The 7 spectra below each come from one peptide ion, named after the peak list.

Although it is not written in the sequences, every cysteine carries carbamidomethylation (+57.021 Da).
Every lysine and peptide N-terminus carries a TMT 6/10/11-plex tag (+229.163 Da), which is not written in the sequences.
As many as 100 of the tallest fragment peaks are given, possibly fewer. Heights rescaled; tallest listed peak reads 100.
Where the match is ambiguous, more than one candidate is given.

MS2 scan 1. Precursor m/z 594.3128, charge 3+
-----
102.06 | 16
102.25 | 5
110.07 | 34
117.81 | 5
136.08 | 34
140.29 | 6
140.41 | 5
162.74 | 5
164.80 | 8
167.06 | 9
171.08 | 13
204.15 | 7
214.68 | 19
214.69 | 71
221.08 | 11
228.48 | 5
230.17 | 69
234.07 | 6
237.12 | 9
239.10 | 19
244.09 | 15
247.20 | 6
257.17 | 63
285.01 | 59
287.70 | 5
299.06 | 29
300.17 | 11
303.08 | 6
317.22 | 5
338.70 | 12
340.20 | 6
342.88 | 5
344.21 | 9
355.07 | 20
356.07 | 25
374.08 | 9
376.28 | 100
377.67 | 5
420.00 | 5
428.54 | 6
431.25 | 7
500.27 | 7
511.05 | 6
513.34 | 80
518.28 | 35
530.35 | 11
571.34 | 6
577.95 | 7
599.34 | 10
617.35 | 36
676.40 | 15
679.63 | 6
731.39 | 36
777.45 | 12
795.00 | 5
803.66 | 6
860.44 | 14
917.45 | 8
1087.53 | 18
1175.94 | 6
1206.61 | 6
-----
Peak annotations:
- 376.28: y1
- 513.34: y2
- 257.17: y2(2+)
- 676.40: y3
- 338.70: y3(2+)
- 777.45: y4
- 344.21: b1
- 431.25: b2
- 518.28: b3
- 617.35: b4
- 731.39: b5
- 860.44: b6
- 917.45: b7
- 500.27: b3-H2O
- 599.34: b4-H2O
- 1087.53: b9-H2O
- 244.09: int. NE
- 102.06: E immonium
- 110.07: H immonium
- 136.08: Y immonium
- 230.17: cleaved tag
Interpretation: NSSVNEGSTYHK
Confidence: 99%
Monoisotopic mass: 1779.9157 Da
Observed mass: 1779.917 Da

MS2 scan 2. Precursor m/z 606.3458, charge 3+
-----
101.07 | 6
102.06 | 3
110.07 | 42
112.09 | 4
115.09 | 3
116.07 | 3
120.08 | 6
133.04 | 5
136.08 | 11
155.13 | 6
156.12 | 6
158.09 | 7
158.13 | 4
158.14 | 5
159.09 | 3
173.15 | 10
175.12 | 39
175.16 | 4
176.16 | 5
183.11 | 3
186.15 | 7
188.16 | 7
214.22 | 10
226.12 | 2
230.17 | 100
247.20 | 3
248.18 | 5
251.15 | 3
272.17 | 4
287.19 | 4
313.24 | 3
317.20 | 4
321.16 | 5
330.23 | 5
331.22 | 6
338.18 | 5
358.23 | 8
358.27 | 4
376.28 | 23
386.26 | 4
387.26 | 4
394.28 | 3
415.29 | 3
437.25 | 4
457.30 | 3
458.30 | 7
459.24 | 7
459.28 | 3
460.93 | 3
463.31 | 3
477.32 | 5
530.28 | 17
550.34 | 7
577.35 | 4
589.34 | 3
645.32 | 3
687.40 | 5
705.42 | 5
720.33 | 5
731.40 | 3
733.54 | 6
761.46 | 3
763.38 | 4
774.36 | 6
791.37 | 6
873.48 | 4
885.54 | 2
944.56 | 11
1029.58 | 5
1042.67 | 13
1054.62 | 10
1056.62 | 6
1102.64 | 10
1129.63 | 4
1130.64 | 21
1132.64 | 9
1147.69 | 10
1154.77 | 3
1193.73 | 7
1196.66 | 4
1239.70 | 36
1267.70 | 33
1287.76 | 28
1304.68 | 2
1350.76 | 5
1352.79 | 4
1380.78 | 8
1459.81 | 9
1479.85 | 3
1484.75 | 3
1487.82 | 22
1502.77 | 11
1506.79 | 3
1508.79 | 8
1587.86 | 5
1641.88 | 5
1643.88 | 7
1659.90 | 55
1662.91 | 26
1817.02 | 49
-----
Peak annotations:
- 175.12: y1
- 338.18: y2
- 437.25: y3
- 550.34: y4
- 687.40: y5
- 873.48: y6
- 1287.76: y8
- 1459.81: y10
- 358.23: b1
- 530.28: b3
- 944.56: b5
- 1130.64: b6
- 1267.70: b7
- 1380.78: b8
- 1479.85: b9
- 158.09: y1-NH3
- 321.16: y2-NH3
- 330.23: a1
- 1102.64: a6
- 1239.70: a7
- 1352.79: a8
- 1817.02: p
- 101.07: Q immonium
- 110.07: H immonium
- 112.09: R-NH3 immonium
- 136.08: Y immonium
- 159.09: W immonium
- 230.17: cleaved tag
Interpretation: QGDGKWHLVYR
Confidence: 99%
Monoisotopic mass: 1816.0150 Da
Observed mass: 1816.016 Da

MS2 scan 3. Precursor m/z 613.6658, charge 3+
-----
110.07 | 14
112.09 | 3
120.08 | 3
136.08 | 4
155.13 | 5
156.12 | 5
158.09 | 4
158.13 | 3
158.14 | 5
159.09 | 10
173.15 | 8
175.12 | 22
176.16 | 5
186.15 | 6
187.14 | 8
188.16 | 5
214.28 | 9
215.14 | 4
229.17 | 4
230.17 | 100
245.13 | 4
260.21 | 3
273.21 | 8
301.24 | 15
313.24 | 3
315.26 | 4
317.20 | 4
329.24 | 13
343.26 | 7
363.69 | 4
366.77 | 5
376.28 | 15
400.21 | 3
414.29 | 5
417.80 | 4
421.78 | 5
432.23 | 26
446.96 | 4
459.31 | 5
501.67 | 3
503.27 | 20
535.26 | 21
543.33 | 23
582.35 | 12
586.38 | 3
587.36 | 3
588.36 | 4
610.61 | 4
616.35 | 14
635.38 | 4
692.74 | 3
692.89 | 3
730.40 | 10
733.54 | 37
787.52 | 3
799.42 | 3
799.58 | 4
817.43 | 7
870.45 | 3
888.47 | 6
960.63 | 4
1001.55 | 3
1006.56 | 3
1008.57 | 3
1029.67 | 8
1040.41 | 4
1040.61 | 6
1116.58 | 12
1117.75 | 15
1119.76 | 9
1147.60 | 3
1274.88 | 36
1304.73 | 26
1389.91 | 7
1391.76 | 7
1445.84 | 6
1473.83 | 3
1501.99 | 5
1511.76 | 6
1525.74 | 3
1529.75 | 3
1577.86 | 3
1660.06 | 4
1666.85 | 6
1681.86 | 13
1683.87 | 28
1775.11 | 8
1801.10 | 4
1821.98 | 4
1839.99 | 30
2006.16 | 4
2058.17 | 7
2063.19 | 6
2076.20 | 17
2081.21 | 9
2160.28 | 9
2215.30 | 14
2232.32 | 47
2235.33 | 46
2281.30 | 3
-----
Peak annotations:
- 175.12: y1
- 535.26: y4
- 1040.41: y8
- 329.24: b1
- 799.58: b3
- 1029.67: b5
- 1304.73: b7
- 1391.76: b8
- 1577.86: b9
- 158.09: y1-NH3
- 245.13: y2-NH3
- 301.24: a1
- 112.09: R-NH3 immonium
- 159.09: W immonium
- 230.17: cleaved tag
Interpretation: VLKTECDSWSR
Confidence: 90%
Monoisotopic mass: 1837.9762 Da
Observed mass: 1837.976 Da

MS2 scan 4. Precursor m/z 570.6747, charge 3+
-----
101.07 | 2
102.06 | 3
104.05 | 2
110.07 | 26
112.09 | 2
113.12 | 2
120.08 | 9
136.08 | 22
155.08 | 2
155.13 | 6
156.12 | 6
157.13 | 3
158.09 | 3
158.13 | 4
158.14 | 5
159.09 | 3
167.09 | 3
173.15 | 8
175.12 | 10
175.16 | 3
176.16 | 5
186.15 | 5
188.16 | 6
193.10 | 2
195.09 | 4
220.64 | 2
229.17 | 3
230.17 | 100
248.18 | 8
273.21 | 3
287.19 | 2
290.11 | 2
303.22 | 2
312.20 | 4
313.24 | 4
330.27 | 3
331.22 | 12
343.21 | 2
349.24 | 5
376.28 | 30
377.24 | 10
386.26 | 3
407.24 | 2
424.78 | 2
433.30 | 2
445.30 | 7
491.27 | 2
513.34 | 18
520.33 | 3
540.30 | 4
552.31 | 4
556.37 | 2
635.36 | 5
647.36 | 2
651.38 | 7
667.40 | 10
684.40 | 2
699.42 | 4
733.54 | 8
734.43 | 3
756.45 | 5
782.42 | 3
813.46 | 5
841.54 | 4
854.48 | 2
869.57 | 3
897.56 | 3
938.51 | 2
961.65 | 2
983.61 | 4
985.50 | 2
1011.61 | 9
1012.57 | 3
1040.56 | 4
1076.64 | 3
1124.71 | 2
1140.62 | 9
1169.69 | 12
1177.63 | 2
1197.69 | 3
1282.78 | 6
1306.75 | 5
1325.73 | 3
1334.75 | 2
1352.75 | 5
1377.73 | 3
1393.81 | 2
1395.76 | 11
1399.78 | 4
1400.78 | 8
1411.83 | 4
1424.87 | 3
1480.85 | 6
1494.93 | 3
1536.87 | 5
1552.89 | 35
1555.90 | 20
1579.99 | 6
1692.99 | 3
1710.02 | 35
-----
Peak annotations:
- 376.28: y1
- 513.34: y2
- 699.42: y3
- 813.46: y4
- 667.40: y6(2+)
- 377.24: b1
- 540.30: b2
- 897.56: b3
- 1011.61: b4
- 1197.69: b5
- 1334.75: b6
- 349.24: a1
- 869.57: a3
- 983.61: a4
- 1169.69: a5
- 1306.75: a6
- 1710.02: p
- 110.07: H immonium
- 120.08: F immonium
- 136.08: Y immonium
- 159.09: W immonium
- 230.17: cleaved tag
Interpretation: FYKNWHK
Confidence: 99%
Monoisotopic mass: 1709.0022 Da
Observed mass: 1709.002 Da

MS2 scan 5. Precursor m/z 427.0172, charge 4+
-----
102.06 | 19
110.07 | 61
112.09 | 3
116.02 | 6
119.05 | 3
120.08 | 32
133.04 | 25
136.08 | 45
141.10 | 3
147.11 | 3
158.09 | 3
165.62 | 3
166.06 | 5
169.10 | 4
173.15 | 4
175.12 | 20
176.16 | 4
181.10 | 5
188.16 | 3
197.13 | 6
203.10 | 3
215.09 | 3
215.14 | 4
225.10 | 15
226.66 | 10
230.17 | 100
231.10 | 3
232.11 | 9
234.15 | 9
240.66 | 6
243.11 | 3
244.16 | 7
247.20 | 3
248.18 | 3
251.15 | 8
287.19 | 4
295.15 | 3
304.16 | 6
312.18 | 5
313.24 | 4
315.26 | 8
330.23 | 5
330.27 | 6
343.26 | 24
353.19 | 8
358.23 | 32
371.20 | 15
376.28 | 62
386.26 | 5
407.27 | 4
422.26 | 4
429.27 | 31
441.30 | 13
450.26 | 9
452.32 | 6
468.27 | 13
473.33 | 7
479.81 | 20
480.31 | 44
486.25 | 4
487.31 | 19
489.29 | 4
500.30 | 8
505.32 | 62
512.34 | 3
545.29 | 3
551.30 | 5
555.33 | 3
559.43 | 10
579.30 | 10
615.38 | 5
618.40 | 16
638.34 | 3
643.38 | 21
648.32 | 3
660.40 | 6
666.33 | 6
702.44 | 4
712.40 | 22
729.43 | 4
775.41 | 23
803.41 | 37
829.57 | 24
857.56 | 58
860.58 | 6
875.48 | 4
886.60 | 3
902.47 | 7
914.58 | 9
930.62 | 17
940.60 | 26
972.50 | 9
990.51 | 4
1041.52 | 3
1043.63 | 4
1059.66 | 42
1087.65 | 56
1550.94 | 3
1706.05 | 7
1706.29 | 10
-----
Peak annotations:
- 376.28: y1
- 505.32: y2
- 618.40: y3
- 358.23: b1
- 429.27: b2
- 500.30: b3
- 857.56: b4
- 479.81: b5(2+)
- 1087.65: b6
- 487.31: y2-H2O
- 244.16: y2-H2O(2+)
- 729.43: y4-H2O
- 940.60: b5-H2O
- 330.23: a1
- 829.57: a4
- 1059.66: a6
- 102.06: E immonium
- 230.17: cleaved tag
Interpretation: QAAKTEIEK
Confidence: 99%
Monoisotopic mass: 1704.0390 Da
Observed mass: 1704.040 Da

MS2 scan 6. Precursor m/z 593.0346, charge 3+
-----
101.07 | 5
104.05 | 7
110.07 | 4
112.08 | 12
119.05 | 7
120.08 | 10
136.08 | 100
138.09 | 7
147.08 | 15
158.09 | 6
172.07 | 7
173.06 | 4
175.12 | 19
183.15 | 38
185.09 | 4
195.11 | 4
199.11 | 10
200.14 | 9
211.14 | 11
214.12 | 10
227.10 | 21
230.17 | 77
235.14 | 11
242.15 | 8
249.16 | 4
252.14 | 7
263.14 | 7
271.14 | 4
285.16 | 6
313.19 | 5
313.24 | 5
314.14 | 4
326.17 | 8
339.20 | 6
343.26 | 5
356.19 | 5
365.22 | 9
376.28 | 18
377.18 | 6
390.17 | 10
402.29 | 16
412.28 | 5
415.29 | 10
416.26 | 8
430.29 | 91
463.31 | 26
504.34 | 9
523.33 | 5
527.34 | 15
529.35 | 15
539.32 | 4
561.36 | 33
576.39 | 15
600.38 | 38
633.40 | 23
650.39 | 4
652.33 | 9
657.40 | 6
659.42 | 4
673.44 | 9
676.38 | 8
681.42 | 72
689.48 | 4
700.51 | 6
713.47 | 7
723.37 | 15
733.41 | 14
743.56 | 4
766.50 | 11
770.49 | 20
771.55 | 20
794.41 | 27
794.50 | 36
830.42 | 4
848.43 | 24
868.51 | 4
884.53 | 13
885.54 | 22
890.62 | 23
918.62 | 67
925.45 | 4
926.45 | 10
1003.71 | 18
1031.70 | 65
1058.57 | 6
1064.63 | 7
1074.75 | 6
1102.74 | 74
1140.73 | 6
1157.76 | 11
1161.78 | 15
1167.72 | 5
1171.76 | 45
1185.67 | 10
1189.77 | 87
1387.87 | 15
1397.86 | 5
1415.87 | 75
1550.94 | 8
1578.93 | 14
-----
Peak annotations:
- 175.12: y1
- 416.26: y3
- 529.35: y4
- 600.38: y5
- 713.47: y6
- 770.49: y7
- 884.53: y8
- 430.29: b2
- 527.34: b3
- 681.42: b5
- 794.50: b6
- 1064.63: b9
- 158.09: y1-NH3
- 412.28: b2-H2O
- 402.29: a2
- 766.50: a6
- 242.15: int. GLA
- 252.14: int. PPG
- 271.14: int. VNG
- 285.16: int. NGL
- 313.19: int. ALQ
- 356.19: int. NGLA
- 365.22: int. IPPG
- 101.07: Q immonium
- 230.17: cleaved tag
Interpretation: SIPPGLVNGLALQLR
Confidence: 99%
Monoisotopic mass: 1776.0824 Da
Observed mass: 1776.082 Da

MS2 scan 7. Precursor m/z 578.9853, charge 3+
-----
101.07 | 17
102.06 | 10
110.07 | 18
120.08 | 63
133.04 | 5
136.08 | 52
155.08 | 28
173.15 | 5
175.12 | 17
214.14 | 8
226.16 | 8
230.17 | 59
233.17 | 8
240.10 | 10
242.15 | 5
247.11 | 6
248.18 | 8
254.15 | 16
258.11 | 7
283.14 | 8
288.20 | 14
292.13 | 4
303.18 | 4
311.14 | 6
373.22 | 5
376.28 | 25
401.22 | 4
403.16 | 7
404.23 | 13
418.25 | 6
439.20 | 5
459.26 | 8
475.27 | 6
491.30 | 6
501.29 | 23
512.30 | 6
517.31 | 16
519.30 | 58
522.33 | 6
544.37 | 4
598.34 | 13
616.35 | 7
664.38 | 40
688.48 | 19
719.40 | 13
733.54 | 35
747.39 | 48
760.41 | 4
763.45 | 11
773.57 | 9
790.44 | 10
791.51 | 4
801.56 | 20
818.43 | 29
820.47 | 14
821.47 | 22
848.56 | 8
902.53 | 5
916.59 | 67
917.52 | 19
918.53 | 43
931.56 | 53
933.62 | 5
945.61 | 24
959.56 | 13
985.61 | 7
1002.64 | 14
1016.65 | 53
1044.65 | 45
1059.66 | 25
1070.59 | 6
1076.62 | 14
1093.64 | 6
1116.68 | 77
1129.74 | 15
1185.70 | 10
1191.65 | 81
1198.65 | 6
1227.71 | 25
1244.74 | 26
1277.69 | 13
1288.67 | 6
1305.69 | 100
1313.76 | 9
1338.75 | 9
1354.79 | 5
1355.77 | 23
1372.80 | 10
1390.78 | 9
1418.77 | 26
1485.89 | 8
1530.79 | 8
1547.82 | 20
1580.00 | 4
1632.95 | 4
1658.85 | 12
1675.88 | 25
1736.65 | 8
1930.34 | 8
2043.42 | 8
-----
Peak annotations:
- 175.12: y1
- 303.18: y2
- 404.23: y3
- 517.31: y4
- 664.38: y5
- 763.45: y6
- 820.47: y7
- 917.52: y8
- 459.26: y8(2+)
- 418.25: b2
- 519.30: b3
- 616.35: b4
- 747.39: b5
- 818.43: b6
- 373.22: y6-H2O(2+)
- 1198.65: y11-H2O
- 501.29: b3-H2O
- 598.34: b4-H2O
- 491.30: a3
- 719.40: a5
- 790.44: a6
- 254.15: int. PGV
- 401.22: int. PGVF
- 101.07: Q immonium
- 120.08: F immonium
- 230.17: cleaved tag
Interpretation: STTPMAPGVFLTQR
Confidence: 99%
Monoisotopic mass: 1733.9337 Da
Observed mass: 1733.934 Da

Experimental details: Biological source: Homo sapiens. Enzymatic digestion was performed using trypsin. Acquisition was done on Q Exactive HF-X. Fragments with a clear isotope pattern were recalculated as singly charged ions.